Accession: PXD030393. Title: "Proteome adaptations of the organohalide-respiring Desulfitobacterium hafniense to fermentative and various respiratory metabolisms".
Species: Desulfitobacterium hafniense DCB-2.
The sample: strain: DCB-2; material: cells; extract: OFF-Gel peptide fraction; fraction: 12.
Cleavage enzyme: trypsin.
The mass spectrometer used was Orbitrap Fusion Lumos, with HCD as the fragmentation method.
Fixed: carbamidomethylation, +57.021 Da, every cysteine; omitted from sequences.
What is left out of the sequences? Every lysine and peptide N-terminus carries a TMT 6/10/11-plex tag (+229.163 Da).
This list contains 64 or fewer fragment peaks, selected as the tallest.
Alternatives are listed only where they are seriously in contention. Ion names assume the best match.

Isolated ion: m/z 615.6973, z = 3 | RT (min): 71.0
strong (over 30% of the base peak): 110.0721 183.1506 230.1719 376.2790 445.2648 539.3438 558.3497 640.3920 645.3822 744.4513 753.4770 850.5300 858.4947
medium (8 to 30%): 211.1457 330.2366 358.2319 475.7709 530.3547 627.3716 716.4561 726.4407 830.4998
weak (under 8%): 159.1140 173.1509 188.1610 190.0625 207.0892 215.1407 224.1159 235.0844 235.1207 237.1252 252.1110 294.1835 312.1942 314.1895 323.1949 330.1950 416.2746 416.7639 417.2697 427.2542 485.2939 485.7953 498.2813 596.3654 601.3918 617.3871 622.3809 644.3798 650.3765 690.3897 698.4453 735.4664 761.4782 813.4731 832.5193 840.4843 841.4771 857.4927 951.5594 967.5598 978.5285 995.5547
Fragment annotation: 858.4947 b(6)+, 110.0721 imm. H, 640.3920 y(3)+, 645.3822 b(4)+, 850.5300 y(5)+, 539.3438 y(2)+, 376.2790 y(1)+, 230.1719 cleaved tag, 445.2648 b(2)+, 753.4770 y(4)+, 744.4513 b(5)+, 558.3497 b(3)+, 183.1506 internal PL-CO, 358.2319 b(1)+, 627.3716 b(4)-H2O+, 726.4407 b(5)-H2O+, 830.4998 a(6)+, 211.1457 internal PL, 716.4561 a(5)+, 530.3547 a(3)+, 330.2366 a(1)+, 235.1207 internal HP, 617.3871 a(4)+, 312.1942 internal PLT, 978.5285 b(7)-NH3+, 967.5598 a(7)+, 417.2697 a(2)+, 995.5547 b(7)+, 224.1159 internal NH-CO, 294.1835 internal PLT-H2O, 498.2813 b(7)++, 252.1110 internal NH, 832.5193 y(5)-H2O+, 427.2542 b(2)-H2O+, 622.3809 y(3)-H2O+, 840.4843 b(6)-H2O+, 416.7639 y(5)-H2O++, 485.7953 y(6)-H2O++ 13C, 735.4664 y(4)-H2O+, 485.2939 y(6)-H2O++, 215.1407 internal LT
Peptide: QSISVNHPLTYK
Conf.: 0.99
Calculated monoisotopic mass: 1844.0562 Da
Precursor mass error: +7.5 ppm
Explained intensity: 92%
Organism: Desulfitobacterium hafniense